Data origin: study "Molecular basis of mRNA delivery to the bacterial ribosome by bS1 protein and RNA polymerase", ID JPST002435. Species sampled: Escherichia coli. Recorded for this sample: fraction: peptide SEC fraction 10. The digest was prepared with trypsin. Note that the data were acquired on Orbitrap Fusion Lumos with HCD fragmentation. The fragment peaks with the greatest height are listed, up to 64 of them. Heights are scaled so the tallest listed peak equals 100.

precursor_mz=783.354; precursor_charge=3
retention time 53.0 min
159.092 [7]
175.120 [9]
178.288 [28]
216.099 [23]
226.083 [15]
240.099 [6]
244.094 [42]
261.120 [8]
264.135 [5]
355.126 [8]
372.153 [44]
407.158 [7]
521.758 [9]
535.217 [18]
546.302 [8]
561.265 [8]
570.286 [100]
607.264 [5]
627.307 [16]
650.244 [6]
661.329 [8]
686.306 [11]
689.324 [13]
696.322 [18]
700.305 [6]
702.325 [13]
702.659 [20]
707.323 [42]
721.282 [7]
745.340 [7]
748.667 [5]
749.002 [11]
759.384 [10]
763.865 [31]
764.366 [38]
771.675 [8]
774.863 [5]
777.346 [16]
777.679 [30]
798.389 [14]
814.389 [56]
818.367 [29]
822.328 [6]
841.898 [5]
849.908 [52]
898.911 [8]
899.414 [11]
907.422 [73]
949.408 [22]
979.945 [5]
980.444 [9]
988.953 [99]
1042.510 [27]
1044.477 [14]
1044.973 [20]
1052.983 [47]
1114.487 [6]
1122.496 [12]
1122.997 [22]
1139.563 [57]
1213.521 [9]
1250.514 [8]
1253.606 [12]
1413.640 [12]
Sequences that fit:
1. NEQYDATLC[Carbamidomethyl]NPPFHDSAAAAR (99%)
Calculated monoisotopic mass: 2347.0288 Da
Intensity explained: 79%
Cleavages seen: 15 of 20
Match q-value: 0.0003
Organism: Escherichia coli
Neutral mass: 2347.040 Da
Order taken from the database: P12-F13, S16-A20
Interpreted peaks: y1 +R = 175.120, y6 = 546.302, y7 +D = 661.329, y8 +H = 798.389, y10 +PF = 1042.510, y10(2+) = 521.758, y11 +P = 1139.563, y11(2+) = 570.286, y12 +N = 1253.606, y12(2+) = 627.307, y13 +C[Carbamidomethyl] = 1413.640, y13(2+) = 707.323, y14(2+) +L = 763.865, y15(2+) +T = 814.389, y16(2+) +A = 849.908, y17(2+) +D = 907.422, y18(2+) +Y = 988.953, y19(2+) +Q = 1052.983, y19(3+) = 702.325, y20(3+) +E = 745.340, b2 +NE = 244.094, b3 +Q = 372.153, b4 +Y = 535.217, b5 +D = 650.244, b6 +A = 721.282, b7 +T = 822.328, y17-NH3(2+) = 898.911, y18-H2O(2+) = 979.945, y18-NH3(2+) = 980.444, y19-NH3(2+) = 1044.477, b2-H2O = 226.083, b3-NH3 = 355.126, a2 = 216.099, parent-H2O(3+) = 777.346, parent-NH3(3+) = 777.679, internal QYD = 407.158, y19(3+) 13C = 702.659, y14(2+) 13C = 764.366, y17-NH3(2+) 13C = 899.414, y19-NH3(2+) 13C = 1044.973
Further peaks fit a co-eluting peptide: IGEVHDGAATM[Oxidation]DWMEQEQER, 3+, precursor 783.34. Ions: y4 = 561.265, y5 = 689.324, y6 = 818.367, y7 = 949.408, b12 = 1213.521, y9 = 1250.514